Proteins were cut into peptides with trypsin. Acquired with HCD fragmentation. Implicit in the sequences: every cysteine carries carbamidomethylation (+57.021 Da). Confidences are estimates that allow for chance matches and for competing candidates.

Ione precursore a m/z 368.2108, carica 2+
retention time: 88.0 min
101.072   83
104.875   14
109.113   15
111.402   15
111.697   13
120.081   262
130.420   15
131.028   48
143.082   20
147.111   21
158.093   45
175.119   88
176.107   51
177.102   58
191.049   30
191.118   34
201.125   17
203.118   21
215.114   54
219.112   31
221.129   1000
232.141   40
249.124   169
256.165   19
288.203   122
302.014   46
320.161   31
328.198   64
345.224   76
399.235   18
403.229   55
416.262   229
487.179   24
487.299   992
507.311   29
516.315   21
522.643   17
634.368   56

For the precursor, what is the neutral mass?
The value is 734.407 Da, the product of (m/z − 1.00728) and 2.

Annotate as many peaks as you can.
y1 at 175.119, y2 at 232.141, y3 at 345.224, y4 at 416.262, y5 at 487.299, y6 at 634.368, b2 at 249.124, b3 at 320.161, y1-NH3 at 158.093, y2-NH3 at 215.114, y3-NH3 at 328.198, y4-NH3 at 399.235, a2 at 221.129, int AA at 143.082, int FA-CO at 191.118, int FA at 219.112, int AAL at 256.165, imm. F at 120.081

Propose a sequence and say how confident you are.
TFAALGR
Reliability: secure
Other candidates: none

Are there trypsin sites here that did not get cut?
It has none.